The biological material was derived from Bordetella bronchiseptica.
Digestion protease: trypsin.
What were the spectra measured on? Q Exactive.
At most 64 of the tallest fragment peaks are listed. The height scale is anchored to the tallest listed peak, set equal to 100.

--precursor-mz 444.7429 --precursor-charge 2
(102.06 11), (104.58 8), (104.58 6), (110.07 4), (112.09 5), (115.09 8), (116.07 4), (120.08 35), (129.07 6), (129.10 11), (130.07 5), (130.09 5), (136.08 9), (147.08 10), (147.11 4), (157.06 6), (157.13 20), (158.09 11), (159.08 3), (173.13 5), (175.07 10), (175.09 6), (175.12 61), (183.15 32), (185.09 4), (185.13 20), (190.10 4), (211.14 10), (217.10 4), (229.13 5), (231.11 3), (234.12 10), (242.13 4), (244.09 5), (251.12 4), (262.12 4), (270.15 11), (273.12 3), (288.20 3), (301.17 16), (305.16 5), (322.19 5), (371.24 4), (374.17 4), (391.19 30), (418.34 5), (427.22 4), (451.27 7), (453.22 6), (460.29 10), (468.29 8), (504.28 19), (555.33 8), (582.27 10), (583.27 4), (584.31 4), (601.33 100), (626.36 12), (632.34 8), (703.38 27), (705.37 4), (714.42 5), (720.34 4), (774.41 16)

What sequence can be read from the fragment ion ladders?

Precursor m/z 444.7429, charge 2+, neutral mass 887.471 Da.

y ladder (C-terminus first), start = water + proton (19.018):
y1 175.12: +156.10 = R
y3 391.19: +216.07 = a gap (could be D + T, or E + S, in either order)
y4 504.28: +113.09 = L/I
y5 601.33: +97.05 = P
y6 714.42: +113.09 = L/I
Intact peptide (MH+) less the final y ion: 174.06 = tentatively S + S

These steps get as far as <174.06>LPL<216.07>R, leaving the gaps open. Each L may be isoleucine.

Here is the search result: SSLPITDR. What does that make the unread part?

174.06 = SS (calculated 174.064)
216.07 = TD (calculated 216.075)
Total: 887.471 Da calculated, 887.471 Da from the precursor.

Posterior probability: 99%
Peak annotations:
y1 175.12
y3 391.19
y4 504.28
y5 601.33
y5^2 301.17
y6 714.42
b2 175.07
y1-17 158.09
y2-17 273.12
y3-17 374.17
y5-17 584.31
b2-18 157.06
b3-18 270.15
a2 147.08
int. LP-28 183.15
int. LP 211.14
int. PITD 427.22
Imm-R-17 112.09